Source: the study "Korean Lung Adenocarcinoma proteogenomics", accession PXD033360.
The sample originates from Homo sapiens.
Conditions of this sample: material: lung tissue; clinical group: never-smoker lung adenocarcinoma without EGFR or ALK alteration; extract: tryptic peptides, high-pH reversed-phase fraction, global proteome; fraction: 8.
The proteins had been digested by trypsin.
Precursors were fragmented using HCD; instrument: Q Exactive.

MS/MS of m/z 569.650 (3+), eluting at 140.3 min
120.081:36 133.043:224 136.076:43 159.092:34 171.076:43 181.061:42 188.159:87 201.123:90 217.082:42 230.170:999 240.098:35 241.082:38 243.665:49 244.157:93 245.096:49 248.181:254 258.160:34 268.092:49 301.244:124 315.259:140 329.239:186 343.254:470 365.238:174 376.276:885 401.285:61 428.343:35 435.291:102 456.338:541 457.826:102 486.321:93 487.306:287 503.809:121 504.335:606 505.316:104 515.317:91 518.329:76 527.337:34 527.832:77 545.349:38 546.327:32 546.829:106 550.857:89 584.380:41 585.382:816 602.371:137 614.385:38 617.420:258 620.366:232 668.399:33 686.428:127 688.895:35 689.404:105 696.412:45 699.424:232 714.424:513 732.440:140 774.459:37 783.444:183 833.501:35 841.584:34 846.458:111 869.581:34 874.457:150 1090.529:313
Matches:
- (tmt)-LIEEC(cam)TDLQK(tmt) | 0.99
Chemical formula: C68[13C]8H129N15[15N]2O24S | Calculated monoisotopic mass: 1705.9326 Da | Explained intensity: 66% | Cleavages seen: 9 of 9 | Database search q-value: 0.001 | Taxon: Homo sapiens | Order taken from the database: none
Peak identities: {"230.170": "tag ion", "376.276": "y1", "585.382": "b3", "504.335": "y2", "456.338": "b2", "714.424": "b4", "343.254": "b1", "1090.529": "b7", "487.306": "y2-NH3", "617.420": "y3", "133.043": "Imm-C(cam)", "874.457": "b5", "315.259": "a1", "732.440": "y4", "686.428": "a4", "846.458": "a5", "486.321": "y2-H2O", "244.157": "y2-NH3^2+", "696.412": "b4-H2O", "217.082": "int. TD", "833.501": "y5", "428.343": "a2"}